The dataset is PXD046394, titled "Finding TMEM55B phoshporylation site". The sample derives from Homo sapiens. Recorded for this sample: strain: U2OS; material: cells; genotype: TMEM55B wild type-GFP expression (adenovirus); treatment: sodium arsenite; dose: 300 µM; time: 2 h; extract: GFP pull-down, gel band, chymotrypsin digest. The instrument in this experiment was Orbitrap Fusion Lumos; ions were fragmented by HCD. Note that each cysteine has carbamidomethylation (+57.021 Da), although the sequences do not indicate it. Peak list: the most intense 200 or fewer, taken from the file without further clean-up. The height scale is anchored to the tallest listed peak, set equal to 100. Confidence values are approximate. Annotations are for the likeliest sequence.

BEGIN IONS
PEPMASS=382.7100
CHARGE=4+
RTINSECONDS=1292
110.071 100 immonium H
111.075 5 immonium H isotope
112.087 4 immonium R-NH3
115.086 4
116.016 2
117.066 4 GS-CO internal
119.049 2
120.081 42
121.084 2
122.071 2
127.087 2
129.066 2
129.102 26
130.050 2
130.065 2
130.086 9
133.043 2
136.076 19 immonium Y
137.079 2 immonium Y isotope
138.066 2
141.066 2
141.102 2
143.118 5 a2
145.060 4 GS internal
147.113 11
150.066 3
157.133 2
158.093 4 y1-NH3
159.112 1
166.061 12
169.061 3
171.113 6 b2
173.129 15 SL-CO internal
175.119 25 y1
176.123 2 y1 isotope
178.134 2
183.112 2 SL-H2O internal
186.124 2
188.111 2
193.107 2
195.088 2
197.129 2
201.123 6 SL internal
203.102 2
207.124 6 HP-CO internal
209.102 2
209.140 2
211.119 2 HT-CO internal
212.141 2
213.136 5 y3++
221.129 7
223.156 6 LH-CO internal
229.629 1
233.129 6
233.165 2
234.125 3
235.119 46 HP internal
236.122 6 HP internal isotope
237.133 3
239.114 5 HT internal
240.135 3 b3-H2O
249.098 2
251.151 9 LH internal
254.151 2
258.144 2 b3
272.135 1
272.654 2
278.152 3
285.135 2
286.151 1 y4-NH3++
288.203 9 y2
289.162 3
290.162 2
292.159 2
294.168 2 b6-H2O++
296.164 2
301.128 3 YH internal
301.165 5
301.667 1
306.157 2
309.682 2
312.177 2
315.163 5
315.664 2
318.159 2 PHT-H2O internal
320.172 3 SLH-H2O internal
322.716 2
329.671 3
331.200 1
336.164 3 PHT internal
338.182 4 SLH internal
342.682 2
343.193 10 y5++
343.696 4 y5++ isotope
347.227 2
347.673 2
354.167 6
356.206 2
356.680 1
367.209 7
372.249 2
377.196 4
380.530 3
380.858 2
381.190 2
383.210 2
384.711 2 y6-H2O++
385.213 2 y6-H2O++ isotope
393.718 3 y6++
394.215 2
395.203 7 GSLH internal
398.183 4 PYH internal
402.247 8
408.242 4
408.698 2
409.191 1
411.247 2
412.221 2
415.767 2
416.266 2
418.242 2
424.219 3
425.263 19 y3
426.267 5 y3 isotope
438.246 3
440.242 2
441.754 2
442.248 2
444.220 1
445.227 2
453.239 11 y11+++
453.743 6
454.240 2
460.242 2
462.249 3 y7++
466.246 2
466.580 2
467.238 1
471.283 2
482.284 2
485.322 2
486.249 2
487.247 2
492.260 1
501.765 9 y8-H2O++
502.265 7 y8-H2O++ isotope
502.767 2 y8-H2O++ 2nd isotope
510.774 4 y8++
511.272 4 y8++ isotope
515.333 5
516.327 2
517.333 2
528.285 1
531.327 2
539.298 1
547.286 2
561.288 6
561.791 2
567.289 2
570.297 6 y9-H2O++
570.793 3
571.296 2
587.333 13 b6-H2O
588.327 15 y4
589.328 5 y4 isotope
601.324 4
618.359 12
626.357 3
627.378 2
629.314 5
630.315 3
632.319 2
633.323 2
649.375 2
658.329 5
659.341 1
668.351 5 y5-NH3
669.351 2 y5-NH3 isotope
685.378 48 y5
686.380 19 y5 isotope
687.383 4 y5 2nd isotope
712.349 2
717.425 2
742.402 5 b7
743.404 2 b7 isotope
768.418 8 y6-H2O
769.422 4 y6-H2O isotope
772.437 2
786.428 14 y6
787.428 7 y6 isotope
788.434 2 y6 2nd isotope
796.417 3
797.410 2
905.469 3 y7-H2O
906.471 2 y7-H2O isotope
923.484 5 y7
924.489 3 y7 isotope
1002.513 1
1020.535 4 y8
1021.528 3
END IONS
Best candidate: LGSLHPHTPYHIR
Posterior probability: 0.99
Formula: C70H106N22O17; Calculated monoisotopic mass: 1526.8106 Da; Share of listed intensity explained: 58%; Bond coverage: 10 of 12; Source protein: Tyrosine-protein kinase receptor UFO (AXL, P30530)